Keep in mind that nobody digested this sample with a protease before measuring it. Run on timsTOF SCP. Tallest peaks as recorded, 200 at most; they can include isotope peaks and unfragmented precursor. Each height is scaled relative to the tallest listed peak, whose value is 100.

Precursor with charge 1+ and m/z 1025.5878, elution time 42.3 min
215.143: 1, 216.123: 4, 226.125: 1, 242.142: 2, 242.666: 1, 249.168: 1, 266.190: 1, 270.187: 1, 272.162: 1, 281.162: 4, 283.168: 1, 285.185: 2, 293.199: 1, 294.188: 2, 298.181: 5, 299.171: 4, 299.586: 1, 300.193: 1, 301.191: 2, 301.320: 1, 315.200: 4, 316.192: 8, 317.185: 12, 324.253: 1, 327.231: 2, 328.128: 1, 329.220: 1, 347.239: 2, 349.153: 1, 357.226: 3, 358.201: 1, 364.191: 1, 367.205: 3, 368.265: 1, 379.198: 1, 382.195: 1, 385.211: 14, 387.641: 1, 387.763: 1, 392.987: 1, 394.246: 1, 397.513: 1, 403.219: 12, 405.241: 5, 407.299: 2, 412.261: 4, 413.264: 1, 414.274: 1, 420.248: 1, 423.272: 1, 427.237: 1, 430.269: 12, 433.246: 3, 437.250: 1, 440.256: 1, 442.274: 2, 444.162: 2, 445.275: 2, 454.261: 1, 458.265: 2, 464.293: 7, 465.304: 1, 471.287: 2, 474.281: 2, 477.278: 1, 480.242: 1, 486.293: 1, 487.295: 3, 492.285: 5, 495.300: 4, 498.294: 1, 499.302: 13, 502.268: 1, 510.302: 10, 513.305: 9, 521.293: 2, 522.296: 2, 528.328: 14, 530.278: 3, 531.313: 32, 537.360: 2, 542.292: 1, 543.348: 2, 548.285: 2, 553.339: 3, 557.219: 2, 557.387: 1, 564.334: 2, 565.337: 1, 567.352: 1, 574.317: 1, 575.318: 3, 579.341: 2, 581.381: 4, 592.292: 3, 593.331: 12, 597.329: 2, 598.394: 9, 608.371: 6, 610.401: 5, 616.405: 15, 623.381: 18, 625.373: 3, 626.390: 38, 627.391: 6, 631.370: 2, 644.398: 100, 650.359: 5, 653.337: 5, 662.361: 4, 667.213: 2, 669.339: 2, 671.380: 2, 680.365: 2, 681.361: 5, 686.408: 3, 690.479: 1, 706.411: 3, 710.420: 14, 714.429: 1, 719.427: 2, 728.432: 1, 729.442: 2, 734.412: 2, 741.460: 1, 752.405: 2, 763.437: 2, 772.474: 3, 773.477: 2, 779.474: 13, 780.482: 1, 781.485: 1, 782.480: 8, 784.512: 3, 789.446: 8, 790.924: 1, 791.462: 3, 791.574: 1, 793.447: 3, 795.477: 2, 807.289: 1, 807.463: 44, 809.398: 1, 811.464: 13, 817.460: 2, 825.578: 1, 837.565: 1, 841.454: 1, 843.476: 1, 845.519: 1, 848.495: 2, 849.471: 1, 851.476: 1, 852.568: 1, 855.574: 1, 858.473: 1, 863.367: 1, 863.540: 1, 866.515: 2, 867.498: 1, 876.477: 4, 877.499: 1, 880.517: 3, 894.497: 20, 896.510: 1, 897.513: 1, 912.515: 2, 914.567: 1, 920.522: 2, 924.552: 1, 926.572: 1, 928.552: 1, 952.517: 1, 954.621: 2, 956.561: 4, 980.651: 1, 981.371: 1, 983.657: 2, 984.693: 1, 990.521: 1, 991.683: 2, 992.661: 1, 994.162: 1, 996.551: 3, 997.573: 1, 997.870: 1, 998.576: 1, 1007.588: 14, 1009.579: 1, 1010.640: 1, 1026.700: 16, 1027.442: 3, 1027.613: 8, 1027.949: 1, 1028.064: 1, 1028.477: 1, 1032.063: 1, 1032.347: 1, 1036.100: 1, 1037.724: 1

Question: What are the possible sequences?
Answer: TLTSKLYSL [0.99]

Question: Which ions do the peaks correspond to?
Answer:
  215.143 b2
  299.171 internal TSK-H2O
  316.192 b3
  317.185 internal TSK
  329.220 internal SKL
  364.191 y3-H2O
  382.195 y3
  385.211 b4-H2O
  403.219 b4
  430.269 internal LTSK
  477.278 y4-H2O
  492.285 internal SKLY
  495.300 y4
  513.305 b5-H2O
  531.313 b5
  616.405 a6
  623.381 y5
  626.390 b6-H2O
  627.391 b6-H2O 13C
  644.398 b6
  710.420 y6
  779.474 a7
  780.482 a7 13C
  781.485 a7 13C2
  789.446 b7-H2O
  793.447 y7-H2O
  807.463 b7
  811.464 y7
  866.515 a8
  876.477 b8-H2O
  877.499 b8-NH3
  894.497 b8
  924.552 y8
  1007.588 parent-H2O

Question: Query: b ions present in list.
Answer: b2, b3, b4, b5, b6, b7 and b8.

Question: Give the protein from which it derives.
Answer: Cytochrome b-c1 complex subunit 9 (UQCR10, Q9UDW1), residues 5 to 13.

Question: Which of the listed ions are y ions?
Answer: y3, y4, y5, y6, y7 and y8.